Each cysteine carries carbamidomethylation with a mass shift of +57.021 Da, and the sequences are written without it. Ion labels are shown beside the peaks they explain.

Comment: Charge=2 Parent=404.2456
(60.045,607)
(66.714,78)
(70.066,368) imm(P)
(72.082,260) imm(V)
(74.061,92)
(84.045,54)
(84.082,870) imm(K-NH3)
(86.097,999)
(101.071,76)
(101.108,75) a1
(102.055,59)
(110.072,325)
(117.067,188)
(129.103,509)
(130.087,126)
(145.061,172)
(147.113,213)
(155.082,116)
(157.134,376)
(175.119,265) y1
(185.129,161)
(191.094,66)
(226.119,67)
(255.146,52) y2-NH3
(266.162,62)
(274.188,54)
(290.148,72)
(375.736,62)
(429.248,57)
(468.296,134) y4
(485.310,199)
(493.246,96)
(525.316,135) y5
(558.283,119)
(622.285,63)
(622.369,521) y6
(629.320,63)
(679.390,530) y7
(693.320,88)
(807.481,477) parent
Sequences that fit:
#1 KGPGPVPR (almost certain)
Mods: none
Intensity explained: 41%
From protein: Uncharacterized protein (SRIMR7_05935, A0ABY3YV99)
Protein's organism: Streptomyces rimosus
Neutral mass: 806.477 Da
Order taken from the database: P5-P7

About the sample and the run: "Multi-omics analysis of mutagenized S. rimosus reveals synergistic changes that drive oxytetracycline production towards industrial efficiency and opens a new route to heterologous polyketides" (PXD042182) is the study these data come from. Material from Streptomyces rimosus subsp. rimosus was analysed. Conditions of this sample: material: cells. Protein digestion was performed with trypsin. The mass spectrometer was Q Exactive HF. Processing: isotope clusters collapsed and converted to charge 1; other peaks left as measured.